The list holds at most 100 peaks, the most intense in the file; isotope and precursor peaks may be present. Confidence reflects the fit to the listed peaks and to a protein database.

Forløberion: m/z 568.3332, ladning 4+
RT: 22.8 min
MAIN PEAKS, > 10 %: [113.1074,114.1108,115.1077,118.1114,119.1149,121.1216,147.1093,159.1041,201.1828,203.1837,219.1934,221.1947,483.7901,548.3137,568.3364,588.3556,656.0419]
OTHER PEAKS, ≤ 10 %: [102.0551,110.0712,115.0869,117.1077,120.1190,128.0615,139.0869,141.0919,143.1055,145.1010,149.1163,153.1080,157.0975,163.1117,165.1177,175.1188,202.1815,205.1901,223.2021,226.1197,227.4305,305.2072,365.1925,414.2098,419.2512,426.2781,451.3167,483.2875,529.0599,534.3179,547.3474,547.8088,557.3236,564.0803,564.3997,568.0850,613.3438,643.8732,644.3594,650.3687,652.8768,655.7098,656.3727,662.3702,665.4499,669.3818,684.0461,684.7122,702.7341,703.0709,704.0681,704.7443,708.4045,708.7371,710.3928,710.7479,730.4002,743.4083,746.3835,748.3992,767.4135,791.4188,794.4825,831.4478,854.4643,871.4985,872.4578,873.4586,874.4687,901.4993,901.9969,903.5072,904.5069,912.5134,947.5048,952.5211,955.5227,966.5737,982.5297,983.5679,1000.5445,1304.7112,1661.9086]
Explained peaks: 119.1149 (reporter ion) | 113.1074 (reporter ion) | 118.1114 (reporter ion) | 114.1108 (reporter ion) | 121.1216 (reporter ion) | 115.1077 (reporter ion) | 568.3364 (precursor++++) | 483.7901 (b3++) | 588.3556 (y7++) | 548.3137 (b4++) | 451.3167 (y1) | 652.8768 (y8++) | 419.2512 (b1) | 710.3928 (y9++) | 414.2098 (internal QRE) | 564.3997 (y2) | 643.8732 (y8-H2O++) | 901.4993 (b10-H2O++) | 120.1190 (reporter ion) | 426.2781 (b2++) | 794.4825 (y4) | 102.0551 (imm E) | 564.0803 (precursor-NH3++++) | 665.4499 (y3) | 644.3594 (y8-NH3++) | 117.1077 (reporter ion) | 730.4002 (b7-NH3++) | 966.5737 (b3) | 901.9969 (b10-H2O++ isotope)
Likeliest peptide: [+304.2054]-NK[+304.2054]DEPQRETLK[+304.2054] 99%
Monoisotopic mass: 2269.3158 Da | Explained intensity: 61% | Cleavages seen: 8 of 10 | Organism: Capra hircus

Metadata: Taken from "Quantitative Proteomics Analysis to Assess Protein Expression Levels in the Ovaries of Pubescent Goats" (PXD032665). Organism(s): Capra hircus. Experimental condition: strain: Anhui white goat; material: ovary; itraq mix: prepubertal and pubertal ovaries. Protein digestion was performed with trypsin. The spectra were recorded on Q Exactive HF.